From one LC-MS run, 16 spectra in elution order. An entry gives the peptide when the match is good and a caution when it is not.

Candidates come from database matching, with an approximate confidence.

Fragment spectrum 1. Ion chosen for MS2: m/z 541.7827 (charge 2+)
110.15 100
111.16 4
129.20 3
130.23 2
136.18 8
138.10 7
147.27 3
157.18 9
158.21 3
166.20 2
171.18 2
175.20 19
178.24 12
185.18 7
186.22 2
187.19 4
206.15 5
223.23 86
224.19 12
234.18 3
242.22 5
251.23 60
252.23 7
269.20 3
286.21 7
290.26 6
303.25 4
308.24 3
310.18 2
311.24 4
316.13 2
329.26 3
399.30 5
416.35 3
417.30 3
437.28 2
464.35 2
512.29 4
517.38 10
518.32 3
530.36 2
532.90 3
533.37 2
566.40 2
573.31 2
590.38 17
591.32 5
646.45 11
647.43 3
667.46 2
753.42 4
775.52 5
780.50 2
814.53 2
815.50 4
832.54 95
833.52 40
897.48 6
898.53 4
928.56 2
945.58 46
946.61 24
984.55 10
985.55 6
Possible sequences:
- HLGEETLQR | 0.99
PTMs: none; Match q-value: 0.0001; Source protein: Lamin-C isoform X1 (LOC413222, A0A7M7IPV2); Precursor neutral mass: 1081.551 Da
Fragment annotation:
mz,ion
832.54,y7
223.23,a2
251.23,b2
945.58,y8
833.52,y7 13C
946.61,y8 13C
175.20,y1
646.45,y5
517.38,y4
157.18,y1-H2O
286.21,y2-NH3
290.26,b3-H2O
775.52,y6
399.30,y3-NH3
815.50,y7-NH3
303.25,y2
647.43,y5 13C
416.35,y3
308.24,b3
518.32,y4 13C
532.90,precursor-H2O 2+
814.53,y7-H2O
437.28,b4
667.46,b6
780.50,b7
928.56,y8-NH3
566.40,b5

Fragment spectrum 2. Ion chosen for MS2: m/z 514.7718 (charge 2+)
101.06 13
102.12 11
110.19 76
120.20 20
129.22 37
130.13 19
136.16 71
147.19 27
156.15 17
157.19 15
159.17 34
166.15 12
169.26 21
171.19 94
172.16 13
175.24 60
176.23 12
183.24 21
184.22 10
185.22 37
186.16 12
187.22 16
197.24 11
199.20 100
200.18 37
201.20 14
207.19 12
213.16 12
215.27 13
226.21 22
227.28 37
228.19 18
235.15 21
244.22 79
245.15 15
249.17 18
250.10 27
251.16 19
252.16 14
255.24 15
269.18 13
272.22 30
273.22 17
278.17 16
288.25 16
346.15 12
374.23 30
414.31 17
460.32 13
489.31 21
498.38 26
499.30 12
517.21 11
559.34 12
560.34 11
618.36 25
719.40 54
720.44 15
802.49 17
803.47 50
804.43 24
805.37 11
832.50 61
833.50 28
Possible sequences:
- IIGADSAEPR | 0.90
PTMs: none; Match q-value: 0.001; Source protein: ATP-binding cassette sub-family F member 1 (LOC413390, A0A7M7R926); Precursor neutral mass: 1027.529 Da
Fragment annotation:
mz,ion
199.20,a2
175.24,y1
227.28,b2
272.22,y2
802.49,y8
255.24,y2-NH3
559.34,y5

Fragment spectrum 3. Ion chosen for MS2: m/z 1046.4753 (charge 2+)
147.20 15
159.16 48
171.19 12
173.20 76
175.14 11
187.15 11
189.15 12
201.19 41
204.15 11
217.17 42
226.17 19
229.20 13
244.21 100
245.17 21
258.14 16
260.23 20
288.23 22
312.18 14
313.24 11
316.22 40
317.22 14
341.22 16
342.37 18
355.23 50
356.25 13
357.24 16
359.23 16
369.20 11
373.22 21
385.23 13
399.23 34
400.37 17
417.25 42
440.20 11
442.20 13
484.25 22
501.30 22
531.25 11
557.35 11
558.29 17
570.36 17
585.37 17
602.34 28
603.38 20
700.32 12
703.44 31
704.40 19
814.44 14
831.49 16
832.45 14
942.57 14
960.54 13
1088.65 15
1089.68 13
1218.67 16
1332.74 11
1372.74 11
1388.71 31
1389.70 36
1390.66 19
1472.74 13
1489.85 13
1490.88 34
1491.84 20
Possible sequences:
- SIDTWTGNEEQQTTQEPK | 0.99
PTMs: none; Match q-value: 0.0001; Source protein: Protein lingerer isoform X1 (LOC413433, A0A7M7L6C8); Precursor neutral mass: 2090.936 Da
Fragment annotation:
mz,ion
244.21,y2
173.20,a2
355.23,y3-H2O
159.16,imm(W)
417.25,b4
201.19,b2
316.22,b3
1389.70,b12
399.23,b4-H2O
1490.88,b13
1388.71,y12
703.44,y6
602.34,y5
288.23,a3
501.30,y4
484.25,y4-NH3
373.22,y3
1491.84,b13 13C
603.38,b5
704.40,b6
1390.66,b12 13C
226.17,y2-H2O
585.37,b5-H2O or y5-NH3
831.49,y7
147.20,y1
1088.65,y9
814.44,y7-NH3
942.57,y8-NH3
1489.85,y13
1472.74,b13-H2O or y13-NH3

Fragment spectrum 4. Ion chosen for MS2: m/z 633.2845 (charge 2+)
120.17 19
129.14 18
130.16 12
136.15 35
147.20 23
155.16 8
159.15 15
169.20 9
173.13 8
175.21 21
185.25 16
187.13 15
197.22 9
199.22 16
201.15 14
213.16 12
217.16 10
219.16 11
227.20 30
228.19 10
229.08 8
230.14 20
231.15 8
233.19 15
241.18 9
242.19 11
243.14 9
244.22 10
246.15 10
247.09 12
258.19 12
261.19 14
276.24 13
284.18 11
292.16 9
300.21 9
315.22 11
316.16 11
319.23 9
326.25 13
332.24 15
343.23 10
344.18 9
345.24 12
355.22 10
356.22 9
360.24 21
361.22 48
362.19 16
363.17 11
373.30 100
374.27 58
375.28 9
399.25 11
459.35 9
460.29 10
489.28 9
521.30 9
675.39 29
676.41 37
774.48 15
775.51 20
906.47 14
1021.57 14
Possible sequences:
- MNDMVSEVANR | 0.90
PTMs: none; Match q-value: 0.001; Source protein: O-acyltransferase (552313, A0A7M7RAT9); Precursor neutral mass: 1264.554 Da
Fragment annotation:
mz,ion
361.22,b3
675.39,y6
360.24,y3
175.21,y1
362.19,b3 13C
774.48,y7
906.47,b8
246.15,b2
343.23,y3-NH3 or b3-H2O
459.35,y4

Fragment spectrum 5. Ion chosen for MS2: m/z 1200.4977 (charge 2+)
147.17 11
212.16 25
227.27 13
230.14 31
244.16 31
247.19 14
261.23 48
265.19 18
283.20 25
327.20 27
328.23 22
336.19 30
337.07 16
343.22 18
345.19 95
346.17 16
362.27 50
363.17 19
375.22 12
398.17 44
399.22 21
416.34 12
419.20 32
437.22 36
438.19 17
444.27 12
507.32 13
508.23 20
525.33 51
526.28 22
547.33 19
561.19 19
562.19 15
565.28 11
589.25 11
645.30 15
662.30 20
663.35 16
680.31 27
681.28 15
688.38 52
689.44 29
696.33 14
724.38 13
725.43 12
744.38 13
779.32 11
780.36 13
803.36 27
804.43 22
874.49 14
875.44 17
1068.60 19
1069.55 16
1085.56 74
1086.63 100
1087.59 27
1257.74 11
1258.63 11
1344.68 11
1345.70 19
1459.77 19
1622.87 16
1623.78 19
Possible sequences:
- DGYTQDVYNSGDPNADYYTNK | 0.99
PTMs: none; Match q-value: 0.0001; Source protein: RNA-binding protein Rsf1 (LOC413508, A0A7M7GR96); Precursor neutral mass: 2398.981 Da
Fragment annotation:
mz,ion
345.19,y3-NH3
1085.56,y9
688.38,y5
525.33,y4
362.27,y3
261.23,y2
437.22,b4
419.20,b4-H2O
244.16,y2-NH3
336.19,b3
689.44,y5 13C
680.31,b6
803.36,y6
526.28,y4 13C
662.30,b6-H2O
508.23,y4-NH3
1068.60,y9-NH3
547.33,b5-H2O
1069.55,y9-NH3 13C
681.28,b6 13C
874.49,y7
507.32,y4-H2O
1344.68,y12
147.17,y1
565.28,b5
779.32,b7
1257.74,y11

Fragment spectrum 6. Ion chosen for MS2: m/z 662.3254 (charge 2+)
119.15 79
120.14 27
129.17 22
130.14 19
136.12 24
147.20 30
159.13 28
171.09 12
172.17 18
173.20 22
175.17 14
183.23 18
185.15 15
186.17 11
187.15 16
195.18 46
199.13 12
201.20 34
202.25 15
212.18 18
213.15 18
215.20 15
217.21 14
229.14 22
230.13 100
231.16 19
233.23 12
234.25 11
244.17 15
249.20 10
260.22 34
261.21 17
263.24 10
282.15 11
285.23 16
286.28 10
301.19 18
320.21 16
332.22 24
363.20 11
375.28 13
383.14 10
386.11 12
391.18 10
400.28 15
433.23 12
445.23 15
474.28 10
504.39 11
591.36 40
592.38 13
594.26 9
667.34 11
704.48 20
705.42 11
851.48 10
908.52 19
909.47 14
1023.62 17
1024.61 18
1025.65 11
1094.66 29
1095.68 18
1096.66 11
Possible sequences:
- ISVEDINNYEK | 0.90
PTMs: none; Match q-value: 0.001; Source protein: DnaJ homolog subfamily C member 9 isoform X2 (LOC409892, A0A7M7R7L1); Precursor neutral mass: 1322.636 Da
Fragment annotation:
mz,ion
201.20,b2
147.20,y1
136.12,imm(Y)
129.17,y1-H2O
173.20,a2
1024.61,y8
183.23,b2-H2O
667.34,y5
1025.65,y8 13C
282.15,b3-H2O

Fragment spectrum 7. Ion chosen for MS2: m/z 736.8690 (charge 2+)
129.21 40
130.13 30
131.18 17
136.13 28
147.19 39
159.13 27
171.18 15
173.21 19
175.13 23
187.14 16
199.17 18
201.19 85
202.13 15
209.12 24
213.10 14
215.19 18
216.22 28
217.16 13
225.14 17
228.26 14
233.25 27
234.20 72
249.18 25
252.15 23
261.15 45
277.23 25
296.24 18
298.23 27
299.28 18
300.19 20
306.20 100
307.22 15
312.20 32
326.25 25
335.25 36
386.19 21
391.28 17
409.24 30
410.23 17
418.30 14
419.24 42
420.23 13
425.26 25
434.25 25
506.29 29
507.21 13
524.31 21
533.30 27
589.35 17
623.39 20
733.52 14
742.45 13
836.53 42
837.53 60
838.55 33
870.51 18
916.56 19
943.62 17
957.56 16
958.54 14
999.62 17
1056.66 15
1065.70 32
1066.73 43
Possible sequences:
- [-17.0265]-QPAEPMPAHIVSGR | 0.65
Precursor neutral mass: 1471.723 Da
Fragment annotation:
mz,ion
836.53,y8
419.24,y8 2+
409.24,b4
506.29,b5
209.12,b2
252.15,a3
175.13,y1
215.19,y2-NH3
391.28,b4-H2O
418.30,y4
507.21,b5 13C

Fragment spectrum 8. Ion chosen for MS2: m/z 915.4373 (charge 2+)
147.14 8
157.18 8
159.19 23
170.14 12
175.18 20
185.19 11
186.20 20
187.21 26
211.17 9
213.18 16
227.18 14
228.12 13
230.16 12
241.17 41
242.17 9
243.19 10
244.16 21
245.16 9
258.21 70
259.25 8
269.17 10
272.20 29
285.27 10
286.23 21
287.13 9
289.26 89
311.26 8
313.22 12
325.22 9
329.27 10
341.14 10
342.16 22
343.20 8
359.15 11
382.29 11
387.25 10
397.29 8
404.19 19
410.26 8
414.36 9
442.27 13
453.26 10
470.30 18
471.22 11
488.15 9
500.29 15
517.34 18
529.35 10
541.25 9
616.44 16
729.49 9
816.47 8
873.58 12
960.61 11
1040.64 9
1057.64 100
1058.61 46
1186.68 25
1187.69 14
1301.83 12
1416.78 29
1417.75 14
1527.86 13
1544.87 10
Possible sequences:
- WVQDDEPSGSIVLDNR | 0.99
PTMs: none; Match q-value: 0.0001; Source protein: Ubiquitin carboxyl-terminal hydrolase (413813, A0A7M7R8I8); Precursor neutral mass: 1828.860 Da
Fragment annotation:
mz,ion
1057.64,y10
289.26,y2
258.21,a2
1058.61,y10 13C
1416.78,y13
272.20,y2-NH3
1186.68,y11
286.23,b2
175.18,y1
404.19,y3
517.34,y4
616.44,y5
500.29,y4-NH3
1187.69,y11 13C
1417.75,y13 13C
873.58,y8
1301.83,y12
960.61,y9
529.35,b4
1544.87,y14
387.25,y3-NH3
414.36,b3
1040.64,y10-NH3
729.49,y6
816.47,y7
157.18,y1-H2O
397.29,b3-NH3

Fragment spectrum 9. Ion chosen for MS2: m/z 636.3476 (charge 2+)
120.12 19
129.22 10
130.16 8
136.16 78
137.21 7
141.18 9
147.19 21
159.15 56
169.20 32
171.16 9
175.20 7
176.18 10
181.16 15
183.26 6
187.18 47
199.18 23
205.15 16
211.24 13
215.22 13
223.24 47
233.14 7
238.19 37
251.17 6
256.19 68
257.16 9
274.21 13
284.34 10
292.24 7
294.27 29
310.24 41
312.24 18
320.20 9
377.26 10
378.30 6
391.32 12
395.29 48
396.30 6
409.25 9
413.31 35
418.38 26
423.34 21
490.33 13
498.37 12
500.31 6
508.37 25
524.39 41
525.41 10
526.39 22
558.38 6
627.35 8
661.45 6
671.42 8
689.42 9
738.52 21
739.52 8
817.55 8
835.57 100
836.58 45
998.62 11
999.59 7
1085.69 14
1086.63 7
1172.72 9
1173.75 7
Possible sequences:
- VSSYPTITLYK | 0.99
PTMs: none; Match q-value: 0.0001; Source protein: Protein disulfide-isomerase (LOC551435, A0A7M7SQD3); Precursor neutral mass: 1270.681 Da
Fragment annotation:
mz,ion
835.57,y7
136.16,imm(Y)
256.19,b3-H2O
159.15,a2
187.18,b2
836.58,y7 13C
310.24,y2
524.39,y4
169.20,b2-H2O
418.38,y7 2+
738.52,y6
147.19,y1
423.34,y3
1085.69,y9
274.21,b3
998.62,y8
129.22,y1-H2O
525.41,y4 13C
1172.72,y10
409.25,a4
627.35,precursor-H2O 2+
817.55,y7-H2O
739.52,y6 13C
1173.75,y10 13C
292.24,y2-H2O
1086.63,y9 13C
999.59,y8 13C

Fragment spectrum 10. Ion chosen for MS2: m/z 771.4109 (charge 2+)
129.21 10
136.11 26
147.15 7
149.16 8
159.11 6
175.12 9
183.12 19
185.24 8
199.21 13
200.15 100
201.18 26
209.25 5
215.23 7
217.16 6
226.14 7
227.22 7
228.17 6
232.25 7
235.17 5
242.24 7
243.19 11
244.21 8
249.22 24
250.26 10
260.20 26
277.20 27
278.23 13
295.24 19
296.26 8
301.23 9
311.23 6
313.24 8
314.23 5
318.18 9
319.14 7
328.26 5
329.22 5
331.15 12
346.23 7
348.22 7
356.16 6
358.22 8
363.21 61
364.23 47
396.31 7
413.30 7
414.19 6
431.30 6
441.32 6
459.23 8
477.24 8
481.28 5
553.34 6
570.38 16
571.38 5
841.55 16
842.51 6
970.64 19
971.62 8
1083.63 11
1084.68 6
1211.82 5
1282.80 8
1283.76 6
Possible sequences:
- MQAQIEGTLPQLGR | 0.99
PTMs: none; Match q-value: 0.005; Source protein: LOW QUALITY PROTEIN: nidogen-2 (LOC408797, A0A7M7L2C4); Precursor neutral mass: 1540.807 Da
Fragment annotation:
mz,ion
260.20,b2
970.64,y9
841.55,y8
570.38,y5
331.15,b3
243.19,b2-NH3
1083.63,y10
175.12,y1
459.23,b4
313.24,b3-H2O
971.62,y9 13C
242.24,b2-H2O
215.23,y2-NH3
553.34,y5-NH3
431.30,a4
1084.68,y10 13C
441.32,b4-H2O
571.38,y5 13C
328.26,y3-NH3
1211.82,y11

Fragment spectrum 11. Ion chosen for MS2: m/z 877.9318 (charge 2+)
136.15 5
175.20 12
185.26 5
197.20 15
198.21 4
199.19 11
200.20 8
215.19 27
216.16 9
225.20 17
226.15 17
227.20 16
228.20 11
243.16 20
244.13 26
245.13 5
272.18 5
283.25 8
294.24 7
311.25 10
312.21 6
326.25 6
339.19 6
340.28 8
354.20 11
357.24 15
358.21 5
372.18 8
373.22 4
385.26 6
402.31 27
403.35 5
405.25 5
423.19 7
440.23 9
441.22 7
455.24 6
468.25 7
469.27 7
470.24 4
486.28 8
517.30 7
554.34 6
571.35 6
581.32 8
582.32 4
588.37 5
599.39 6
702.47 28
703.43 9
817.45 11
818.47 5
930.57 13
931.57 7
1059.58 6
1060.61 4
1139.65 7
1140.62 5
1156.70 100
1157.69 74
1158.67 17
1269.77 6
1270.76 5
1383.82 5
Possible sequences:
- ELENLPEIDNADLNR | 0.99
PTMs: none; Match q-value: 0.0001; Source protein: Laminin subunit gamma-1 (LOC409474, A0A7M7MQZ9); Precursor neutral mass: 1753.849 Da
Fragment annotation:
mz,ion
1156.70,y10
1157.69,y10 13C
702.47,y6
402.31,y3
215.19,a2
243.16,b2
225.20,b2-H2O
930.57,y8
175.20,y1
817.45,y7
354.20,b3-H2O
703.43,y6 13C
372.18,b3
486.28,b4
581.32,b5-H2O
468.25,b4-H2O
931.57,y8 13C
517.30,y4
1269.77,y11
1059.58,y9
385.26,y3-NH3
599.39,b5
403.35,y3 13C
818.47,y7 13C
1270.76,y11 13C
588.37,y5
272.18,y2-NH3
1383.82,y12
1060.61,y9 13C

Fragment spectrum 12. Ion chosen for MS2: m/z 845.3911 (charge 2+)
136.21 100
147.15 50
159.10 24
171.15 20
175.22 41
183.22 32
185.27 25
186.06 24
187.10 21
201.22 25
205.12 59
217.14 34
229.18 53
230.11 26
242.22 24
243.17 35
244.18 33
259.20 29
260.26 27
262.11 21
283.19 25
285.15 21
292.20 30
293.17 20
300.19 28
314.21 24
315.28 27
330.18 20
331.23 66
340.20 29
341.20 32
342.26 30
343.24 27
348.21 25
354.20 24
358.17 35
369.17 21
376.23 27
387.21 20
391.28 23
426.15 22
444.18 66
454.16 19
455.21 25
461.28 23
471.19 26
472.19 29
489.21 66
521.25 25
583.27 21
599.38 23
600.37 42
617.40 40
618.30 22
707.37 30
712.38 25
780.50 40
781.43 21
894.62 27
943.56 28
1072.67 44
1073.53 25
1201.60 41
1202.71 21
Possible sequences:
- FGGNLEEYYQNDLK | 0.99
PTMs: none; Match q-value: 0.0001; Source protein: Transcription initiation factor TFIID subunit 5 (724502, A0A7M7GUN0); Precursor neutral mass: 1688.768 Da
Fragment annotation:
mz,ion
136.21,imm(Y)
489.21,b5 or y4
205.12,b2
147.15,y1
1072.67,y8
600.37,b6-H2O
1201.60,y9
780.50,y6
617.40,y5
358.17,b4-H2O
472.19,b5-NH3 or y7 2+
943.56,y7
260.26,y2
376.23,b4
348.21,a4
242.22,y2-H2O
461.28,a5
599.38,y5-H2O
618.30,b6
781.43,y6 13C
1202.71,y9 13C
262.11,b3

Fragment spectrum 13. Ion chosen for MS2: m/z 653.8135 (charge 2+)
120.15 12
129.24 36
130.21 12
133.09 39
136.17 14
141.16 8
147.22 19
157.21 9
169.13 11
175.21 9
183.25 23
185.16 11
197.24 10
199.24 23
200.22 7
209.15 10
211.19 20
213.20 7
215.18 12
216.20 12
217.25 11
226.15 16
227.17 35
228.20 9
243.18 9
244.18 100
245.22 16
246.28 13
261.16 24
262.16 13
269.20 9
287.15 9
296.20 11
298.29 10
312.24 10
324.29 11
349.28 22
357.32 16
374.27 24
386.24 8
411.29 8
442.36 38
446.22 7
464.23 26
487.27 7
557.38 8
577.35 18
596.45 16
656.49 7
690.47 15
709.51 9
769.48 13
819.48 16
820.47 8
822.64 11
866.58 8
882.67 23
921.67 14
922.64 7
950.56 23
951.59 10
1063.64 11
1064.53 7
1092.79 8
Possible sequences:
- DQIMEIIDSDK | 0.99
PTMs: none; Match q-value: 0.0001; Source protein: FACT complex subunit (551612, A0A7M7TFV9); Precursor neutral mass: 1305.612 Da
Fragment annotation:
mz,ion
244.18,b2
129.24,y1-H2O
227.17,b2-NH3
464.23,y4
950.56,y8
349.28,y3
147.22,y1
577.35,y5
357.32,b3
226.15,b2-H2O
596.45,y10 2+
819.48,y7
690.47,y6
1063.64,y9
951.59,y8 13C
820.47,y7 13C
446.22,y4-H2O
1064.53,y9 13C

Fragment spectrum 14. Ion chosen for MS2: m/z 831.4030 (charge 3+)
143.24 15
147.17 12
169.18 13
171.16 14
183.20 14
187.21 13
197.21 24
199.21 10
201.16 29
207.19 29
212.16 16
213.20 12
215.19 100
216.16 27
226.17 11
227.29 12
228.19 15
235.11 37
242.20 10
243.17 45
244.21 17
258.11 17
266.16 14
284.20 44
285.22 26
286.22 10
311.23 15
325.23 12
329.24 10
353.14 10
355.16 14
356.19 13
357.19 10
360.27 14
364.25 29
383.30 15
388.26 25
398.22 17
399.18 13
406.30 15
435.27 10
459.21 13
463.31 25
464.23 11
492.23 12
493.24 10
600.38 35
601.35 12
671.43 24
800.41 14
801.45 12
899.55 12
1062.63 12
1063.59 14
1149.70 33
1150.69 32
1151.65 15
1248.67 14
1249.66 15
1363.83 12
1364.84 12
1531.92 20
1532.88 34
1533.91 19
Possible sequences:
- EIYAEAGINPADVSYVEAHGTGTK | 0.99
PTMs: none; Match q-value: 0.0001; Source protein: Fatty acid synthase (412815, A0A7M7H069); Precursor neutral mass: 2491.187 Da
Fragment annotation:
mz,ion
215.19,a2
243.17,b2
600.38,y6
1149.70,y11
388.26,b3-H2O or y4-H2O
463.31,y5
671.43,y7
1531.92,y15
406.30,y4 or b3
1248.67,y12
800.41,y8
459.21,b4-H2O
1363.83,y13
1062.63,y10
147.17,y1
1364.84,y13 13C
899.55,y9
601.35,y6 13C

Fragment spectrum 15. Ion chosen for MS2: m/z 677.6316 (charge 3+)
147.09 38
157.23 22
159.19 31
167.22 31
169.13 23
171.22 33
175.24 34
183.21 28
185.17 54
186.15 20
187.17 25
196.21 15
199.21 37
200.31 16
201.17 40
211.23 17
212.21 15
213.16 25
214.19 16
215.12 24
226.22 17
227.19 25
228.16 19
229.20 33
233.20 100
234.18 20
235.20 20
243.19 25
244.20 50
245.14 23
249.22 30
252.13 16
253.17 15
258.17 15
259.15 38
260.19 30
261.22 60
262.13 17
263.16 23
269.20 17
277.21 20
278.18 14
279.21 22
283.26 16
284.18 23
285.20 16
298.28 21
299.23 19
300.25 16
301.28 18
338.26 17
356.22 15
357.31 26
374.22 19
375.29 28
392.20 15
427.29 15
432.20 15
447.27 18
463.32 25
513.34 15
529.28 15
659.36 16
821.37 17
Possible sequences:
- EMLPYWM[+15.9949]SSSQYHMPK | 0.75
- EM[+15.9949]LPYWMSSSQYHMPK | 0.15
Source protein: Hexamerin 70c (Hex70c, A0A8U1C2Y4); Precursor neutral mass: 2029.873 Da
Fragment annotation (best match):
mz,ion
233.20,a2
261.22,b2
244.20,y2
147.09,y1
159.19,imm(W)
375.29,y3
243.19,b2-H2O
374.22,b3
226.22,y2-H2O
356.22,b3-H2O

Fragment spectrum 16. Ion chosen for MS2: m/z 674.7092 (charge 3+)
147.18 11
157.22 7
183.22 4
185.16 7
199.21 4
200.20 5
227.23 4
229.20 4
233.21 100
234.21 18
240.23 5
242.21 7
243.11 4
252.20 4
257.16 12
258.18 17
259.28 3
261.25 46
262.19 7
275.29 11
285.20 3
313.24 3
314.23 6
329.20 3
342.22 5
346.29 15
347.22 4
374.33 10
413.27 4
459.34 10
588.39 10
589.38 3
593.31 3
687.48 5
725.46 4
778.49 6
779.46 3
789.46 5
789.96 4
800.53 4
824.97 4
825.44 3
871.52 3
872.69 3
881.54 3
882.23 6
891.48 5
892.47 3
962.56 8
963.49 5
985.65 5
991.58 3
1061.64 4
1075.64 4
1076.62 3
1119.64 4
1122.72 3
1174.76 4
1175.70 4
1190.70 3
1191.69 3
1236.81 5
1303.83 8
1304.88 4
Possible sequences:
- FILAGAGGVNHNALVELAQK | 0.99
PTMs: none; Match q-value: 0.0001; Source protein: Mitochondrial-processing peptidase subunit beta (LOC410022, A0A7M7R5Y6); Precursor neutral mass: 2021.106 Da
Fragment annotation:
mz,ion
233.21,a2
261.25,b2
258.18,y2-NH3
346.29,y3
257.16,y2-H2O
147.18,y1
275.29,y2
459.34,y4
374.33,b3
588.39,y5
985.65,y9
1236.81,y11
789.46,y16 2+
800.53,y7
824.97,y17 2+
725.46,y14 2+
881.54,y18 2+
871.52,y8
589.38,y5 13C
1122.72,y10

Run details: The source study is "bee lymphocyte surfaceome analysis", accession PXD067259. Organism: Apis mellifera. Conditions of this sample: material: hemocytes; extract: cell-surface tryptic shaving peptides. Cleaved with trypsin. Instrument: Orbitrap Exploris 240; fragmentation: HCD. Low-resolution MS/MS; allow 0.5 m/z on fragment masses.